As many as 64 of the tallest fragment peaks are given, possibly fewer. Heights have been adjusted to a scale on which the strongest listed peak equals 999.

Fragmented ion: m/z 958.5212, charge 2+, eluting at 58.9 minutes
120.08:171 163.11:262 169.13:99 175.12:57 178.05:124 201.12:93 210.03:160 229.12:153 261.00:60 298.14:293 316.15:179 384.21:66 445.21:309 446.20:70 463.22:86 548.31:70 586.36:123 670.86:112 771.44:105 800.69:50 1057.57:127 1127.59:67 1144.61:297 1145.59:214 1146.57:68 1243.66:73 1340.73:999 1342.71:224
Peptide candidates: {"DLSFLPVSGQTGQGLLQR": "strong"}
Modified residues: none
Formula: C84H138N24O27
Theoretical neutral mass: 1915.0163 Da
Mass error: +6.0 ppm
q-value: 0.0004
Order not shown by the fragments: D1-L2, G9-T11, G12-Q13, G14-Q17
Labelled peaks:
- y13, 1340.73
- b4-H2O, 445.21
- y11, 1144.61
- b3-H2O, 298.14
- b11, 1145.59
- b3, 316.15
- Imm-F, 120.08
- b2, 229.12
- y10, 1057.57
- y5, 586.36
- y13 2+, 670.86
- y7, 771.44
- a2, 201.12
- b4, 463.22
- y12, 1243.66
- b11-H2O, 1127.59
- y1, 175.12

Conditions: Enzymatic digestion was performed using trypsin. Mass spectrometer Q Exactive, fragmentation HCD.